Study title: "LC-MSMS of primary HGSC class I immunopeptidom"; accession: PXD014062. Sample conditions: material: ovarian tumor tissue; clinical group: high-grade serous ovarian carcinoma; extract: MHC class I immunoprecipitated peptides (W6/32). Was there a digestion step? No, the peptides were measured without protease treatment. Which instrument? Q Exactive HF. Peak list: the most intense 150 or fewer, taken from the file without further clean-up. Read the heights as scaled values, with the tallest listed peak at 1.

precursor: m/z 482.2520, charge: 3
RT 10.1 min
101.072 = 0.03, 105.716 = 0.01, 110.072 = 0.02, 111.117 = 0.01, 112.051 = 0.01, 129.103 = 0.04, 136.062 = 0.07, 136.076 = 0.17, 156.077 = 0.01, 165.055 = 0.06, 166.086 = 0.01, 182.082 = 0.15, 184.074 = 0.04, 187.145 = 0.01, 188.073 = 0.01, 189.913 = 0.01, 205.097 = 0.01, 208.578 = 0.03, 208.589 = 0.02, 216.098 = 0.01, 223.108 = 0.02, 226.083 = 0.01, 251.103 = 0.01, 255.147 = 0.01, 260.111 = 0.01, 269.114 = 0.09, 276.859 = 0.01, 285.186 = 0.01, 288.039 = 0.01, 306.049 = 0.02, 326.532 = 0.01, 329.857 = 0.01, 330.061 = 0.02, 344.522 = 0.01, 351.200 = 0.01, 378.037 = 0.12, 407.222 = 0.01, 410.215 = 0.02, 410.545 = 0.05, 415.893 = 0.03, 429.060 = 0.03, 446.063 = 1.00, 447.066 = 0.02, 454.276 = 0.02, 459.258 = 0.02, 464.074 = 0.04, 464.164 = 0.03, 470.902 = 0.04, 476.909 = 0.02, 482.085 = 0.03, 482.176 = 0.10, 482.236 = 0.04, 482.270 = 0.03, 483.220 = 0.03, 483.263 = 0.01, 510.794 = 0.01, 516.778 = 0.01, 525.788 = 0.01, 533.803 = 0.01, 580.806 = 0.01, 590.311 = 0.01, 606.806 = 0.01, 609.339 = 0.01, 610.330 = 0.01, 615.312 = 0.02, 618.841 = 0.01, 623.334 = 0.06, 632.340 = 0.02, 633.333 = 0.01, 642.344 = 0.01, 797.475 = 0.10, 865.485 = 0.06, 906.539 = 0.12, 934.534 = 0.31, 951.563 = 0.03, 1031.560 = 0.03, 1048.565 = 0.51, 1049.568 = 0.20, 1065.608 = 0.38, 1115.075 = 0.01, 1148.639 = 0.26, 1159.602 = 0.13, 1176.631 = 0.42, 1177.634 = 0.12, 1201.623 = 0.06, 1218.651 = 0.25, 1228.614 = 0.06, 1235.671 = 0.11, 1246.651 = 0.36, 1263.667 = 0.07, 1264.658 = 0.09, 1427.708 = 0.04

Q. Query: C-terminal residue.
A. Y (tyrosine).

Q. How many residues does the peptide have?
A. Peptide length = 11 residues.

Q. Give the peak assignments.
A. 182.082 y1+, 269.114 y2+, 285.186 b4++, 797.475 b6+, 934.534 b7+, 1048.565 b8+, 1176.631 b9+, 1263.667 b10+, 632.340 b10++, 251.103 y2-H2O+, 459.258 b7-NH3++, 1031.560 b8-NH3+, 1159.602 b9-NH3+, 1246.651 b10-NH3+, 623.334 b10-H2O++, 906.539 a7+, 1148.639 a9+, 1235.671 a10+, 216.098 int QS, 101.072 immonium Q, 110.072 immonium H, 136.076 immonium Y, 1049.568 b8+ 13C, 1177.634 b9+ 13C

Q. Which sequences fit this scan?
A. KQRRVEHNQSY (very strong)

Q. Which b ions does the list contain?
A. b4, b6, b7, b8, b9 and b10.

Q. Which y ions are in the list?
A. y1 and y2.

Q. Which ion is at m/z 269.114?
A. The annotation at m/z 269.114 is y2+, which stands for the last 2 residues (SY), charge 1+.

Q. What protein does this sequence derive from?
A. Lamina-associated polypeptide 2, isoforms beta/gamma (TMPO, P42167), residues 213 to 223.